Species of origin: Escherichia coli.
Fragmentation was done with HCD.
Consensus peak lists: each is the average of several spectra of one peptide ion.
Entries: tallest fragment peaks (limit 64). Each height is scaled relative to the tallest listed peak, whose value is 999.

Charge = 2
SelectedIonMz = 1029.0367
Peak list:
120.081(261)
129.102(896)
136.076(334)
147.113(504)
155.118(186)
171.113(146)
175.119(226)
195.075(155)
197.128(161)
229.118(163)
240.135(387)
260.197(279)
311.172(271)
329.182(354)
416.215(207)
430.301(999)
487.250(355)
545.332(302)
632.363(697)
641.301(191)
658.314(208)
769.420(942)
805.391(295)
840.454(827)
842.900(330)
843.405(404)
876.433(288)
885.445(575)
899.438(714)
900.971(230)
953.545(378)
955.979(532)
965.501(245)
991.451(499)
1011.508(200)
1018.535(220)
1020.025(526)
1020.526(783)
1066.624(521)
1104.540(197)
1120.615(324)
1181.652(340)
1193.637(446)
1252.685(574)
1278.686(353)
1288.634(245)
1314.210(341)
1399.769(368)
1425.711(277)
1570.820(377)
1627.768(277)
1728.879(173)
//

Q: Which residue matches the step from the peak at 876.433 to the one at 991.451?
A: The spacing of 115.018 matches aspartate (D), whose residue mass is 115.027.

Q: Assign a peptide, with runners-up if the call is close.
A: KEASAGNFADLLAHSDGLIK - 0.99

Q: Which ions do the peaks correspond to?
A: [(120.08, "imm F"), (129.10, "y1-H2O"), (147.11, "y1"), (171.11, "internal-GL"), (229.12, "internal-DL"), (240.14, "b2-H2O"), (260.20, "y2"), (311.17, "b3-H2O"), (329.18, "b3"), (416.22, "b4"), (430.30, "y4"), (487.25, "b5"), (545.33, "y5"), (632.36, "y6"), (658.31, "b7"), (769.42, "y7"), (805.39, "b8"), (840.45, "y8"), (842.90, "b17^2"), (843.41, "b17^2 M+1"), (876.43, "b9"), (899.44, "b18^2"), (953.55, "y9"), (955.98, "b19^2"), (991.45, "b10"), (1020.03, "precursor-H2O^2"), (1020.53, "precursor-NH3^2"), (1066.62, "y10"), (1104.54, "b11"), (1181.65, "y11"), (1252.69, "y12"), (1288.63, "b13"), (1399.77, "y13"), (1425.71, "b14"), (1570.82, "y15"), (1627.77, "b16"), (1728.88, "y17")]

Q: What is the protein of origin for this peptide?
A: Glutaredoxin 2 (grxB, P0AC59), residues 126 to 145.